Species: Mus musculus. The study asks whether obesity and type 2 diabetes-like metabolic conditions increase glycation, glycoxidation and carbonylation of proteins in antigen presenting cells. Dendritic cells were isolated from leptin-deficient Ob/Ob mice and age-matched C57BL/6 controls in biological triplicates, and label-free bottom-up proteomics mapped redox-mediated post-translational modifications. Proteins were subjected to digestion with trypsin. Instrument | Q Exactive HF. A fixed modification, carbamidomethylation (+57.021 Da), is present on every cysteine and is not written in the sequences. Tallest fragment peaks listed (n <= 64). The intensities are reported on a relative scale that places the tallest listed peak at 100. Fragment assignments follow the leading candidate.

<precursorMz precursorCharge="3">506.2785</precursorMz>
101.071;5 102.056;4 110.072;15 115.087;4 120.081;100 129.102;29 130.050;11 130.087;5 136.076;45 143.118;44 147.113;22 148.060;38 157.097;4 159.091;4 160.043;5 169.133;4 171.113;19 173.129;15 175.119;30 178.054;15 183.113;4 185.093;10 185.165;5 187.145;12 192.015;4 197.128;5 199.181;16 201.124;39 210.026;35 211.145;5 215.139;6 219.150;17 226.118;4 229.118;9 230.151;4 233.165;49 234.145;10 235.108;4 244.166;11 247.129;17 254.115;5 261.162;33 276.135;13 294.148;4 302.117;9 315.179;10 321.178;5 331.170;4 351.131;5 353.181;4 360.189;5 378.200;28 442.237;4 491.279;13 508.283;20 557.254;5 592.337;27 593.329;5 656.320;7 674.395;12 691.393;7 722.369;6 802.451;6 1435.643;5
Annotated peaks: 147.113: y1, 234.145: y2, 321.178: y3, 378.200: y4, 491.279: y5, 592.337: y6, 691.393: y7, 171.113: b2, 557.254: b6, 656.320: b7, 129.102: y1-H2O, 130.087: y1-NH3, 360.189: y4-H2O, 143.118: a2
Best hit: AVDPSSVAVVTLGSSK
Confidence: 0.99
Chemical formula: C65H113N17O24
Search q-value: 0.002
Protein: Nuclear pore membrane glycoprotein 210 (Nup210, Q9QY81)
Protein positions: 645-660
Measured neutral mass: 1515.814 Da
Residues the ladder does not order: A1-V2, D3-S6, A8-V9